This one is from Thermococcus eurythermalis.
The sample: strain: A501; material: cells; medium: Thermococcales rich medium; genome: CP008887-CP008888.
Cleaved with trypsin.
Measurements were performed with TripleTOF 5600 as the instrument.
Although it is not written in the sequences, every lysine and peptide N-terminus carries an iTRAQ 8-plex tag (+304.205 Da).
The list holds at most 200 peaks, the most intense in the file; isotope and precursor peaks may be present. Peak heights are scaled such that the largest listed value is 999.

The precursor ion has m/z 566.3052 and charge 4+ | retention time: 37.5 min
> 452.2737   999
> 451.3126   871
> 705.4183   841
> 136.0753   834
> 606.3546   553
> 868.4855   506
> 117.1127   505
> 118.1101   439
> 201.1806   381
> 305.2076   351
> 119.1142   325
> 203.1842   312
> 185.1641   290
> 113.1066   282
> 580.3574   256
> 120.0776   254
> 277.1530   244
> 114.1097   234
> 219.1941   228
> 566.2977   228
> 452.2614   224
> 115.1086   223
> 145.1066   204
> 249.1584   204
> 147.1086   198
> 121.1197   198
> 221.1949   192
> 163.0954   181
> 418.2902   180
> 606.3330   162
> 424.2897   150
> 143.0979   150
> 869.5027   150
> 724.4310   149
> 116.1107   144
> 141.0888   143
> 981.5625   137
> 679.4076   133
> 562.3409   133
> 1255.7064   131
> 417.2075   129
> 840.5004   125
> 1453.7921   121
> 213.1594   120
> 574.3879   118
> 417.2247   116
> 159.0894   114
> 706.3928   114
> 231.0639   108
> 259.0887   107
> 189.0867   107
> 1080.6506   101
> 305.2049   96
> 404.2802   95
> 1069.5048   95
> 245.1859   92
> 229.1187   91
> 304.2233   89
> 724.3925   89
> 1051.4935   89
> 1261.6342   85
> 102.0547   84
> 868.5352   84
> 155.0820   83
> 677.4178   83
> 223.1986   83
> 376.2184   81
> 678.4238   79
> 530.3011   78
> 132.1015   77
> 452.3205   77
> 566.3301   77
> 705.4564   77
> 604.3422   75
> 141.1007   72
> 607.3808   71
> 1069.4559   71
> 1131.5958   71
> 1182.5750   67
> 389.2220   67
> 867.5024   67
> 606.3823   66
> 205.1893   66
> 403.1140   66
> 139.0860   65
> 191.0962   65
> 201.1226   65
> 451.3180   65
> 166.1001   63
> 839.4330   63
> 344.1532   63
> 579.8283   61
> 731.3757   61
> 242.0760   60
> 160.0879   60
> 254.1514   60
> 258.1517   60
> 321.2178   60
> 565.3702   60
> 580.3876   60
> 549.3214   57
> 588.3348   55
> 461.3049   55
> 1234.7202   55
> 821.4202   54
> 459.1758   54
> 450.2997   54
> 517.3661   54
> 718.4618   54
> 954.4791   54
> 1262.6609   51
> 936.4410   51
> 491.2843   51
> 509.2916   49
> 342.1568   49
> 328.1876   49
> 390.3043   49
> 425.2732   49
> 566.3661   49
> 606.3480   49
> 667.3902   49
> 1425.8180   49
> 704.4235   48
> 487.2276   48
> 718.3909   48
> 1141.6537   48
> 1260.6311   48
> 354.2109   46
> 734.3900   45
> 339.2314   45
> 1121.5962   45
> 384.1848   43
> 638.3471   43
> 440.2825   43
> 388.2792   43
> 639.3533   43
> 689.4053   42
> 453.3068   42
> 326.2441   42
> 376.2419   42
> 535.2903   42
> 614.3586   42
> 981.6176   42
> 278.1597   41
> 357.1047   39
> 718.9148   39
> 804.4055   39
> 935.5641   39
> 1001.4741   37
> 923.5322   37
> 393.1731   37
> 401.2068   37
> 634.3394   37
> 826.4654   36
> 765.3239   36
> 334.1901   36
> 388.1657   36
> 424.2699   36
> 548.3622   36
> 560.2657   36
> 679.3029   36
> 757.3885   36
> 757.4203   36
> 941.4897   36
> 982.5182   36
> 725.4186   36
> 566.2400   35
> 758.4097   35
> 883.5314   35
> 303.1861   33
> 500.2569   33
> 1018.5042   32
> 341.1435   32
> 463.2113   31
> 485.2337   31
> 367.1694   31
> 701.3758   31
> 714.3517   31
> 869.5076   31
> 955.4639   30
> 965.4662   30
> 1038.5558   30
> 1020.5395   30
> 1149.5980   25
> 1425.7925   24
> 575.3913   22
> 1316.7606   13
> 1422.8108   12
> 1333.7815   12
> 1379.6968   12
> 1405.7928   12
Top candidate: FPGVYIVIDDDGSEK - almost certain
PTMs: only the fixed ones | Chemical formula: C89[13C]14H160N22[15N]2O32 | Monoisotopic mass: 2261.2041 Da | Precursor error: -5.5 ppm | Bond coverage: 13 of 14 | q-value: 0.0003 | Source protein: Fibrillarin-like rRNA/tRNA 2'-O-methyltransferase (flpA, A0A097QR47) | Measured neutral mass: 2261.192 Da | Order taken from the database: D11-G12
Fragment ions:
102.0547,Imm-E
113.1066,reporter
114.1097,reporter
115.1086,reporter
116.1107,reporter
117.1127,reporter
118.1101,reporter
119.1142,reporter
121.1197,reporter
136.0753,Imm-Y
254.1514,PGV internal
326.2441,IVI internal
328.1876,VID internal
424.2897,a1+
451.3180,y1+
452.2737,b1+
549.3214,b2+
562.3409,y2-H2O+
580.3574,y2+
588.3348,b3-H2O+
606.3546,b3+
667.3902,y3+
705.4183,b4+
706.3928,y4-H2O+
821.4202,y5-H2O+
839.4330,y5+
868.4855,b5+
936.4410,y6-H2O+
954.4791,y6+
981.5625,b6+
1051.4935,y7-H2O+
1069.5048,y7+
1080.6506,b7+
1182.5750,y8+